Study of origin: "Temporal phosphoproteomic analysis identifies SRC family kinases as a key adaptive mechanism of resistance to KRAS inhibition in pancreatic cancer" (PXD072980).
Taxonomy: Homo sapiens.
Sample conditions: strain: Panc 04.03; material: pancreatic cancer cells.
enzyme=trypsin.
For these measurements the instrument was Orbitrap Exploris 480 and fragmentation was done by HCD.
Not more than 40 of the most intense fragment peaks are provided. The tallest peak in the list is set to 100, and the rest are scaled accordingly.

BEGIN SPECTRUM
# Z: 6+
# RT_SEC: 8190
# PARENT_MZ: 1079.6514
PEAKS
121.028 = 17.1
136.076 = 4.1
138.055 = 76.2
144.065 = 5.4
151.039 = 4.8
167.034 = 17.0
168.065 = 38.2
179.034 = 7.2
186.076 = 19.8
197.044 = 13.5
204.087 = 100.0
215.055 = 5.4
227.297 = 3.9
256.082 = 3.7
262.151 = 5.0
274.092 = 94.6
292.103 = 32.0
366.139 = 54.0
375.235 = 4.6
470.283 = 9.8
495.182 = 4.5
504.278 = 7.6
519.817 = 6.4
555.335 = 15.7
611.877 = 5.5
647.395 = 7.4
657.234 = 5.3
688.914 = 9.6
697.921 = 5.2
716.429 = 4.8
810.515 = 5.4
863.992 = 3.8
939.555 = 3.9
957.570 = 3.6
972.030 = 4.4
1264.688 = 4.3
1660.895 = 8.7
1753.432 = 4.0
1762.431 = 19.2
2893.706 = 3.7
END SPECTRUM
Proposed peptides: {"[TMTpro]-VVHAVEVALATFNAESN[Glycan:HexNAc5Hex6NeuAc4]GSYLQLVEISR": "high"}
Modifications: a TMTpro tag on the N-terminus and an N-glycan of composition HexNAc5Hex6NeuAc4 on N17
Elemental formula: C262[13C]7H432N46[15N]2O133
Calculated monoisotopic mass: 6471.8692 Da
Mass error: -0.7 ppm
Bond coverage: 15 of 27
Source protein: Alpha-2-HS-glycoprotein (AHSG, P12763)
Location: 160-187
Precursor neutral mass: 6471.865 Da
Fragment ions: 136.076 immonium Y; 138.055 oxonium HexNAc fragment; 144.065 oxonium HexNAc fragment; 168.065 oxonium HexNAc-2H2O; 186.076 oxonium HexNAc-H2O; 204.087 oxonium HexNAc; 262.151 y2; 274.092 oxonium NeuAc-H2O; 292.103 oxonium NeuAc; 366.139 oxonium HexHexNAc; 375.235 y3; 470.283 b6++; 504.278 y4; 519.817 b7++; 555.335 b8++; 611.877 b9++; 647.395 b10++; 657.234 oxonium HexHexNAcNeuAc; 688.914 b11-H2O++; 697.921 b11++; 716.429 y6; 810.515 b5; 863.992 b14++; 939.555 b6; 957.570 y8; 972.030 b16++; 1264.688 y11; 1660.895 Y0++; 1762.431 Y1++